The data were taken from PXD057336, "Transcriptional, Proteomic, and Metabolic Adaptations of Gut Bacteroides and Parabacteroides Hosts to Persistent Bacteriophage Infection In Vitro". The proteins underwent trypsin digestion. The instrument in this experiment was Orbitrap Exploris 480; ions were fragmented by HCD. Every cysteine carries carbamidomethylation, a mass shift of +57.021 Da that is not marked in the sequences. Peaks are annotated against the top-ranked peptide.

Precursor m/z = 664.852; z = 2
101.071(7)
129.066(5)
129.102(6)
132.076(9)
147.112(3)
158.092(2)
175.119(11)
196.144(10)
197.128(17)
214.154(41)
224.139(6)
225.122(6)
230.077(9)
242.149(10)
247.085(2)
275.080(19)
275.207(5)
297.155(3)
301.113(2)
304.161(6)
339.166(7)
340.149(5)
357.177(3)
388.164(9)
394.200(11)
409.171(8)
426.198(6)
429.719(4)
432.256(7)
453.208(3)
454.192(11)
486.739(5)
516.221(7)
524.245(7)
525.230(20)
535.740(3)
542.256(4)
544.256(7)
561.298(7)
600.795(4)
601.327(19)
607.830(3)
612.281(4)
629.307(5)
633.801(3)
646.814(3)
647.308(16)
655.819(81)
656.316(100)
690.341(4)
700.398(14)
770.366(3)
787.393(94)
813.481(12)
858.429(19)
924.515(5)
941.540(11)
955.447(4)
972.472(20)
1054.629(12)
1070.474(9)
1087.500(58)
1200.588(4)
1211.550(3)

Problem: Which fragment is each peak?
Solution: 147.112 -> y1 +K, 275.207 -> y2 +K, 601.327 -> y6, 700.398 -> y7 +V, 813.481 -> y8 +I, 941.540 -> y9 +Q, 1054.629 -> y10 +L, 607.830 -> y11²⁺ +C, 275.080 -> b2 +NC, 388.164 -> b3 +L, 516.221 -> b4 +Q, 629.307 -> b5 +I, 129.102 -> y1-H2O, 924.515 -> y9-NH3, 612.281 -> b5-NH3, 247.085 -> a2, 101.071 -> immonium Q

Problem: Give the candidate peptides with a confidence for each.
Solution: NCLQIVGPGDKK
Posterior probability: 0.99

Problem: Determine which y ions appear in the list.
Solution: y1, y2, y6, y7, y8, y9, y10 and y11.

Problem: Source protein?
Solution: BT-3987-like N-terminal domain-containing protein (BILFYP9_03471, A0A6N2WII7, Bacteroides intestinalis), residues 227 to 238; number of other genes with the same peptide: 6.

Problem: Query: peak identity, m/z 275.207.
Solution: That peak, m/z 275.207, is y2: the last 2 residues (KK), charge 1+.